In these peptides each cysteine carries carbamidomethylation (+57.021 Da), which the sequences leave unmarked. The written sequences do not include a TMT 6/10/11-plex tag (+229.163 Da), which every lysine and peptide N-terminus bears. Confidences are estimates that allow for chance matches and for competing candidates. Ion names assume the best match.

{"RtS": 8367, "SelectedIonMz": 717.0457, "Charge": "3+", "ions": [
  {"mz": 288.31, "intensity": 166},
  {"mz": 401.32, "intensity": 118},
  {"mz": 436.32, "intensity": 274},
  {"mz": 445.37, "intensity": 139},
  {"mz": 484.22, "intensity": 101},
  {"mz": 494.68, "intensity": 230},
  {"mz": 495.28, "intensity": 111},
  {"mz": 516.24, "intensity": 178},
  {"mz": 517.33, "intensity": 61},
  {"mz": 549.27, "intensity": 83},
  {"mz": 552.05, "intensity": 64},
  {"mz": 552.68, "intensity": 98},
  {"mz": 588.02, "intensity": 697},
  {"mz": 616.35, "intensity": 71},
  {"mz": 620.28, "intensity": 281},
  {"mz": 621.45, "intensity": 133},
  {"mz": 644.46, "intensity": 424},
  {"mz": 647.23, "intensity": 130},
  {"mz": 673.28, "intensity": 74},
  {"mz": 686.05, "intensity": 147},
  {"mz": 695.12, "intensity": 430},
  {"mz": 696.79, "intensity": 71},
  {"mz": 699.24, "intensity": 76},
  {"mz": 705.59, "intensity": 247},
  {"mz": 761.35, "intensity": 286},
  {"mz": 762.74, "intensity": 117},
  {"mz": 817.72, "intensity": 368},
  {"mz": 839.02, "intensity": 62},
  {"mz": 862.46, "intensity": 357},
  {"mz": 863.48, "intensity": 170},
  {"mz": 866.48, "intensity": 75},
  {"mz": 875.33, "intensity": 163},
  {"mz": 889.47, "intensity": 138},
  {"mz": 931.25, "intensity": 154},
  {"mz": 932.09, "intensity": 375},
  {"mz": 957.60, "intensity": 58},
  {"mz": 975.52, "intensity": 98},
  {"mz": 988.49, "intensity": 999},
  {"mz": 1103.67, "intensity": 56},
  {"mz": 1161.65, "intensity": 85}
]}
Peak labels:
ion	m/z
y2 +IR	288.31
y3 +L	401.32
y4 +D	516.24
y5 +M	647.23
y6 +N	761.35
y7 +T	862.46
y8 +L	975.52
y10 +DA	1161.65
b3 +STM	549.27
b4 +A	620.28
b7 +PTA	889.47
b7++	445.37
b8 +V	988.49
b9 +D	1103.67
b9++	552.68
b10++ +A	588.02
b11++ +L	644.46
b12++ +T	695.12
b14++ +NM	817.72
b15++ +D	875.33
b16++ +L	931.25
y8-H2O	957.60
b5-H2O	699.24
b12-H2O++	686.05
y4 M+1	517.33
b4 M+1	621.45
y7 M+1	863.48
Call: STMAPTAVDALTNMDLIR
Posterior probability: 0.99
Modifications: only the fixed ones
Formula: C88[13C]4H158N23[15N]O30S2
Intensity explained: 76%
Precursor neutral mass: 2148.115 Da
Order taken from the database: S1-M3, P5-A7, I17-R18

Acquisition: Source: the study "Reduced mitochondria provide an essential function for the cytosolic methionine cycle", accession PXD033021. Sample origin: Paratrimastix pyriformis. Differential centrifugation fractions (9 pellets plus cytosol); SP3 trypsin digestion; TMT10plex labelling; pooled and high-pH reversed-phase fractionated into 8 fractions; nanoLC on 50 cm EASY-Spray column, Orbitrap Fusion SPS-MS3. Sample details: material: cells; tmt channels: differential centrifugation subcellular fractions (LOPIT). The digestion used trypsin. Run on Orbitrap Fusion, fragmented with CID. Fragment masses are of low resolution, good to about 0.5 m/z.